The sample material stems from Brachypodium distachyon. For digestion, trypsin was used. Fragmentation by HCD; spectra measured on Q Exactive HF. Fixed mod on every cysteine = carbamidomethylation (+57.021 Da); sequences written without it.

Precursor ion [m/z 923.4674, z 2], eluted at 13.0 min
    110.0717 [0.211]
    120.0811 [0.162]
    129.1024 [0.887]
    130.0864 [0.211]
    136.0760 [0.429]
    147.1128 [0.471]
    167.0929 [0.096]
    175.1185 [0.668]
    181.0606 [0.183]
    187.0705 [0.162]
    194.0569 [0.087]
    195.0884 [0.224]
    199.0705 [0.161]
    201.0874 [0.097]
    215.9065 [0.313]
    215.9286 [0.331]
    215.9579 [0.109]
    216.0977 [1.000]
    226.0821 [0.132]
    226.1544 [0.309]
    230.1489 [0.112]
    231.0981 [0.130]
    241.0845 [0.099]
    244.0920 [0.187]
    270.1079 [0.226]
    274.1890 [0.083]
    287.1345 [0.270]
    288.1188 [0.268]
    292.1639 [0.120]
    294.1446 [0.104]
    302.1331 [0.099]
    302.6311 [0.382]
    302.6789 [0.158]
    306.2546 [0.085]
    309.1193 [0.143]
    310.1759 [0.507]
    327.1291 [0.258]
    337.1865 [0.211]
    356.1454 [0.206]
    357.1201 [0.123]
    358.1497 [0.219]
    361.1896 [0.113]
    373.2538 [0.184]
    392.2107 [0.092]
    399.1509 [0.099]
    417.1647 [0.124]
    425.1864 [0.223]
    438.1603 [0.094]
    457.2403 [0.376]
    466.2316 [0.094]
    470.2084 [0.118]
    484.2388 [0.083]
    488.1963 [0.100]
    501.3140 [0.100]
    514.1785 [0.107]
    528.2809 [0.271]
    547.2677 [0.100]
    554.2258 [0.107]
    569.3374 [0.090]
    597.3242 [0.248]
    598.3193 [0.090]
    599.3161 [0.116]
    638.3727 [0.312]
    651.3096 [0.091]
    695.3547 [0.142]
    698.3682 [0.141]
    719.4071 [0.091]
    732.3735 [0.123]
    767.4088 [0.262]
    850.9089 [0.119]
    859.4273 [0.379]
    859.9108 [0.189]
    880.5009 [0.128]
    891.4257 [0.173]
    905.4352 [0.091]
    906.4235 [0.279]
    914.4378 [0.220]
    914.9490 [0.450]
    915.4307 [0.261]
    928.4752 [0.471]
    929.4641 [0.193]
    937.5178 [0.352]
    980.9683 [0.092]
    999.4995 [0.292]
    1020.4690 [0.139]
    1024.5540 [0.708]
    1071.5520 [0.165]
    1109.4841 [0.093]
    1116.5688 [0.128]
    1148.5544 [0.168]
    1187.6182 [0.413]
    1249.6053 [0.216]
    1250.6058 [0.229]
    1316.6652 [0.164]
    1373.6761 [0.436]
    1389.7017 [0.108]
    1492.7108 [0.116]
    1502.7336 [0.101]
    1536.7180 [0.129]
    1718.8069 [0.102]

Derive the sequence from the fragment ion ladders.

Precursor neutral mass is 1844.920 Da (m/z 923.4674, charge state 2+).

y ladder from the C-terminus, baseline water + proton = 19.018:
y1 147.1128: +128.0950 = K
y2 310.1759: +163.0631 = Y
y3 457.2403: +147.0644 = F
y4 528.2809: +71.0406 = A
y5 599.3161: +71.0352 = A
y7 891.4257: +292.1096 = a gap that may be E + Y (this step gives no order)
y8 1020.4690: +129.0433 = E
y9 1148.5544: +128.0854 = K
y10 1249.6053: +101.0509 = T
MH+ exceeds the last y ion by 596.32, corresponding to a gap (residues unknown)

From a start of one proton (1.007), the b ions read from the N-terminal end:
b2 226.1544: +225.1471 = a gap that may be K + P (this step gives no order)
b4 484.2388: +258.0844 = perhaps E + E
b5 597.3242: +113.0854 = L/I
b6 698.3682: +101.0440 = T
b ion 1389.7017: +691.3335 = a gap (residues unknown)
From the last b ion up to MH+ less water: 438.22 = a gap (residues unknown)

Partial sequence: <225.1471><258.0844>LTKE<292.1096>AAFYK. L is written for L/I.

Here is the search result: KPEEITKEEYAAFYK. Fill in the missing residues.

225.1471 = KP (calculated 225.148)
258.0844 = EE (calculated 258.085)
292.1096 = EY (calculated 292.106)
Its calculated mass is 1844.920 Da, and the precursor gives 1844.920.

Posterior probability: 99%
What each peak is: y1-H2O = 129.1024, y2 = 310.1759, y1 = 147.1128, precursor-NH3 2+ = 914.9490, Y immonium = 136.0760, y14 2+ = 859.4273, y3 = 457.2403, b2 = 226.1544, y4 = 528.2809, b5 = 597.3242, y10 isotope = 1250.6058, y10 = 1249.6053, b3-H2O = 337.1865, y1-NH3 = 130.0864, PEE internal = 356.1454, y7 = 891.4257, y9 = 1148.5544, F immonium = 120.0811, b12 2+ = 695.3547, b6 = 698.3682, y8 = 1020.4690, y2-H2O = 292.1639, y14-NH3 2+ = 850.9089, y5 = 599.3161, b12 = 1389.7017, b4-H2O = 466.2316, b11-NH3 2+ = 651.3096, b4 = 484.2388